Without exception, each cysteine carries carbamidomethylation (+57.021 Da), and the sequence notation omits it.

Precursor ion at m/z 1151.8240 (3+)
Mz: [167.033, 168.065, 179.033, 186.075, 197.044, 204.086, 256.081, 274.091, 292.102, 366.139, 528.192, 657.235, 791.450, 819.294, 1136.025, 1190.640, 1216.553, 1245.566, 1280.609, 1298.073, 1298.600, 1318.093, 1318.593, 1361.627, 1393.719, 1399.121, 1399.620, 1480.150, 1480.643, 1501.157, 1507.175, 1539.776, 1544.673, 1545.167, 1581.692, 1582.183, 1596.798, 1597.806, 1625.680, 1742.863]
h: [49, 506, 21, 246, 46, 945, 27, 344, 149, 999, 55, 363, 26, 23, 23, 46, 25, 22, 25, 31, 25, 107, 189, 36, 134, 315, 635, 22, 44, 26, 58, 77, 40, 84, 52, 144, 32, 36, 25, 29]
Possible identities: no reliable match
Precursor neutral mass: 3452.450 Da

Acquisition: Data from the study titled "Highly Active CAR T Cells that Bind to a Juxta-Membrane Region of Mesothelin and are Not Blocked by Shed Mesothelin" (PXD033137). In terms of species, the sample is from Homo sapiens. Experimental condition: material: ascites; extract: anti-MSLN affinity-purified shed MSLN, trypsin digest; fraction: fraction 2. Protein digestion was performed with trypsin. Instrument | Orbitrap Fusion.